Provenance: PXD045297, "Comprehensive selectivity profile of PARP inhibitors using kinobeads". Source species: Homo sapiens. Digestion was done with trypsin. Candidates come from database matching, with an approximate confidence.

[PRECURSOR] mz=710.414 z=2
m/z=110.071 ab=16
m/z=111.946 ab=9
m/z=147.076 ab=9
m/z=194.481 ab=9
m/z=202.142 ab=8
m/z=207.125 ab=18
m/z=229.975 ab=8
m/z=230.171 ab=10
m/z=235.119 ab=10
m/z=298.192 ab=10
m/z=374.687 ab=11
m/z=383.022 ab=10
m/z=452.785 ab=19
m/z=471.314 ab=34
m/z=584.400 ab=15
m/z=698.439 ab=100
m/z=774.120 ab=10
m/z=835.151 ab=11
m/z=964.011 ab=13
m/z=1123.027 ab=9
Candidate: (tmt)-QLINPHVELQ 45% or something else 55%
Precursor neutral mass: 1418.813 Da
Ions assigned: H immonium (110.07); y1 (147.08); internal PH-CO (207.13); intact tag (230.17); internal PH (235.12); b2 (471.31); b3 (584.40); b4 (698.44)